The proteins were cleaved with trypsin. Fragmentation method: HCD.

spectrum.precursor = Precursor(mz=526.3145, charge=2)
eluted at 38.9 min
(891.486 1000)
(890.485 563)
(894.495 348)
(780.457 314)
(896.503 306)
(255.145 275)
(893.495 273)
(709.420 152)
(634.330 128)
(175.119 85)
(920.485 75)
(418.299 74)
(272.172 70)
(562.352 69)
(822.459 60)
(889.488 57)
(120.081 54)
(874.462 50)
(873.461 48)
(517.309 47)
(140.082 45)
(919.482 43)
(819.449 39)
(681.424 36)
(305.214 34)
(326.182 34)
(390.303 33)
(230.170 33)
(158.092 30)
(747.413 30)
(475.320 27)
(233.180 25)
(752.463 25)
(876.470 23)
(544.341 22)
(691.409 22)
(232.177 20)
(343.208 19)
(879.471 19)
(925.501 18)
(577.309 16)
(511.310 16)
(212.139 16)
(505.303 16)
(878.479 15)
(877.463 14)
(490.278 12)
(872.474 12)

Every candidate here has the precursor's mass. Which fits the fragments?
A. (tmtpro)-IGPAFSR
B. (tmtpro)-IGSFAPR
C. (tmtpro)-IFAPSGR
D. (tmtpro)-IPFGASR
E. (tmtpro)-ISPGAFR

Answer: B
Series b and y, matched ions: 5 for A, 11 for B, 3 for C, 3 for D and 3 for E.

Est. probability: 0.99
Fragment annotation:
immonium F: 120.081
y1-NH3: 158.092
y1: 175.119
y2-NH3: 255.145
y2: 272.172
whole tag: 305.214
y3-NH3: 326.182
y3: 343.208
a1: 390.303
b1: 418.299
b2: 475.320
y4: 490.278
prec-H2O++: 517.309
b3-H2O: 544.341
b3: 562.352
y5: 577.309
y6: 634.330
a4: 681.424
b4-H2O: 691.409
b4: 709.420
a5: 752.463
b5: 780.457